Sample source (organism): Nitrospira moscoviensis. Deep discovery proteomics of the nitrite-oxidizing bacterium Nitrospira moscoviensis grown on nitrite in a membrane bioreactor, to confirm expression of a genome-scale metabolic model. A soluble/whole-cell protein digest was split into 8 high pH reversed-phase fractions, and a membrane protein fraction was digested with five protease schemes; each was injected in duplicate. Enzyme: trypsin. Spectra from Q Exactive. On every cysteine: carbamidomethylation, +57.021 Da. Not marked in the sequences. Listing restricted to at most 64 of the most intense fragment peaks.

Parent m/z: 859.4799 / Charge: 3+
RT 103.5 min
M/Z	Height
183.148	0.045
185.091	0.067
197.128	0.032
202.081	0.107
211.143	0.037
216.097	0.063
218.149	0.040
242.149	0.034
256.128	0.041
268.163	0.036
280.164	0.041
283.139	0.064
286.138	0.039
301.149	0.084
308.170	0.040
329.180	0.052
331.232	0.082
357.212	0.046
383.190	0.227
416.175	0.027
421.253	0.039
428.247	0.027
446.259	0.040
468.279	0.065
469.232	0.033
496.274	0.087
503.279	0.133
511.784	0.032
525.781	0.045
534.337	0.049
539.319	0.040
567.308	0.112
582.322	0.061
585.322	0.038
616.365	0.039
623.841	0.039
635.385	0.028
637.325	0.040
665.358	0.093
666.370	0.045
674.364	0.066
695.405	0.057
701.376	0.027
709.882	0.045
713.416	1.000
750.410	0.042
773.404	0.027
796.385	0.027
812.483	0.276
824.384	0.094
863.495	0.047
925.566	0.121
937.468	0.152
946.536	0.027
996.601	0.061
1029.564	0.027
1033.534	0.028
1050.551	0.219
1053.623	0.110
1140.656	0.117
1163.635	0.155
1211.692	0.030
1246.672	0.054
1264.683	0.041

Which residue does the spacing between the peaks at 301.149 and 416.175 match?
Difference 115.026, in line with aspartate (D) (residue mass 115.027).

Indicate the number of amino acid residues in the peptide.
Its length is 26 residues.

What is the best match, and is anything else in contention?
NSVDTIGHILLTTASGALVPLGDLAK
Chance of being right: 99%

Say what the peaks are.
y7 (713.416), y8 (812.483), internal PLGD (383.190), b10 (1050.551), b11 (1163.635), b9 (937.468), y5 (503.279), y9 (925.566), y12 (1140.656), internal PLGDLA (567.308), y11 (1053.623), b2 (202.081), b8 (824.384), internal PLGDL (496.274), b3 (301.149), y3 (331.232), b13-H2O++ (674.364), b3-H2O (283.139), internal ASG (216.097), b11++ (582.322), y10 (996.601), y7-H2O (695.405), b12-H2O (1246.672), internal SGAL (329.180), y7++ (357.212), b14-H2O++ (709.882), b10++ (525.781), internal PL-CO (183.148), b12 (1264.683), y2 (218.149), internal IGH (308.170), y4 (446.259), y6 (616.365), b12-H2O++ (623.841), internal IGHI (421.253), internal LGD (286.138), internal PL (211.143), internal PLG (268.163), internal GAL (242.149), internal VP (197.128), y13 (1211.692), b10-NH3 (1033.534), y4-H2O (428.247), a8 (796.385), b4 (416.175)